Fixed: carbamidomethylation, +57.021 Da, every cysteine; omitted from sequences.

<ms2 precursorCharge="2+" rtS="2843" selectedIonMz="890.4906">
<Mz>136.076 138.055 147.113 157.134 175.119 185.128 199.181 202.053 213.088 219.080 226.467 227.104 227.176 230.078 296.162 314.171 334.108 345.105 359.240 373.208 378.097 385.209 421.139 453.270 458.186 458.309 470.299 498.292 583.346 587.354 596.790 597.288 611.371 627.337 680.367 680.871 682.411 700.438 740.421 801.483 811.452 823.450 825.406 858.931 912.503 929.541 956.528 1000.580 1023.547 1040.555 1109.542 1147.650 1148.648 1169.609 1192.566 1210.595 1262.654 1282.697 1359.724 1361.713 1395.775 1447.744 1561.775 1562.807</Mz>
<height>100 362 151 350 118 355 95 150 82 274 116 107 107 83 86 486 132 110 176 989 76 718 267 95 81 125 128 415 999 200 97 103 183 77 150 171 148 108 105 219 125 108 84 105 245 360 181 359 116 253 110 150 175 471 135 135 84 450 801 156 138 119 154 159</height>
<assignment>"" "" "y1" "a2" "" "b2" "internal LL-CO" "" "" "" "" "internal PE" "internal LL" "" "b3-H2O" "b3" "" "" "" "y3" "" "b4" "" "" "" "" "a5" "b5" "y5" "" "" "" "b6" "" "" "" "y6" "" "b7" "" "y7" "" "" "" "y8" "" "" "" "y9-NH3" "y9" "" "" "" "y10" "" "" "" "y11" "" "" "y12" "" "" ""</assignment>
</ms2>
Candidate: AIEALLEQTEVPLPEK
Confidence: confident
Formula: C80H134N18O27
Precursor error: +0.0 ppm
Explained intensity: 51%
Bond coverage: 12 of 15
Observed mass: 1778.967 Da
Probable co-eluting peptide: AM[+15.9949]DSPDFAQTIEVAIR, charge 2, m/z 890.43; its peaks: y1 (175.119), b2 (219.080), b3 (334.108), y3 (359.240), b4 (421.139), y4 (458.309), y5 (587.354), y6 (700.438), y7 (801.483), y8 (929.541), y9 (1000.580), y10 (1147.650), y12 (1359.724)

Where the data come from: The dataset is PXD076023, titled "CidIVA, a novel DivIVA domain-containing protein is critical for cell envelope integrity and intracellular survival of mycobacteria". Experimental condition: organism: Mycobacterium smegmatis; material: cell lysate immunoprecipitate; treatment: anti-FLAG pull-down; time: 12 h growth. Protease: trypsin. Fragmentation: HCD; instrument: orbitrap.